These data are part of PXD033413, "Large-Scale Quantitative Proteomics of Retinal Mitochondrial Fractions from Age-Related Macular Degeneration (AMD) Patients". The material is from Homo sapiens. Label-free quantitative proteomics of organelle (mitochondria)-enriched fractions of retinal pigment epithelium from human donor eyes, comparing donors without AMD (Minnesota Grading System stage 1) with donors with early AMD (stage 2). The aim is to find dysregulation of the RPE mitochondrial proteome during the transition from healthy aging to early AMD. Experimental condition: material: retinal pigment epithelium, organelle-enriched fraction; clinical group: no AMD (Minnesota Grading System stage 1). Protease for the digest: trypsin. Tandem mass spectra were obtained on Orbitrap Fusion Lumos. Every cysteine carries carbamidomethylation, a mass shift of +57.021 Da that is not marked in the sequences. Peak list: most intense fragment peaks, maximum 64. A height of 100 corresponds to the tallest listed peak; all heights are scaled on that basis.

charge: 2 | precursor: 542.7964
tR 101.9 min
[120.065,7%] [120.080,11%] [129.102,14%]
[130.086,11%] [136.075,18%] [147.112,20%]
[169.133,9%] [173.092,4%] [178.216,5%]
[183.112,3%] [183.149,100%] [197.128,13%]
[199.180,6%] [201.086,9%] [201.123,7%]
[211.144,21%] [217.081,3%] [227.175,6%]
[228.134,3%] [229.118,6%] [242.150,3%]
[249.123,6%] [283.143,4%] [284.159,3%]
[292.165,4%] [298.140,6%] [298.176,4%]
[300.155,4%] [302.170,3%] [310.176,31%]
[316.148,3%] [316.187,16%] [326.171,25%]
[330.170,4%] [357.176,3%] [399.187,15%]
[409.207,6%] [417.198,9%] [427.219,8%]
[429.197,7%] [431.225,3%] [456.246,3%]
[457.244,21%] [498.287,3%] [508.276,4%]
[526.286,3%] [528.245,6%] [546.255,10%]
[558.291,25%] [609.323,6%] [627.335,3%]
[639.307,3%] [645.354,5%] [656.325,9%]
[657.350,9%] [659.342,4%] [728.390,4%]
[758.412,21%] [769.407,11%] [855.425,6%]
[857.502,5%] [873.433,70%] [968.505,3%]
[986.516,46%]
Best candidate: AEVEINIPVT
Match probability: 85%
Other contenders: anything else (prob. 15%)
Modifications: none | Molecular formula: C48H81N11O17 | Monoisotopic mass: 1083.5812 Da | Mass error: -2.7 ppm | Matched intensity: 11% | Bonds covered: 6 of 9 | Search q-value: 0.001 | Species: Homo sapiens | Cleavage: one end was not made by the enzyme | Residues the ladder does not order: A1-E2, I5-N6, P8-V9
Marked peaks:
y3 316.187
b7 769.407
b6 656.325
b2 201.086
y1 120.065
y2-18 201.123
b4 429.197
a2 173.092
y3-18 298.176
b3 300.155
y5-17 526.286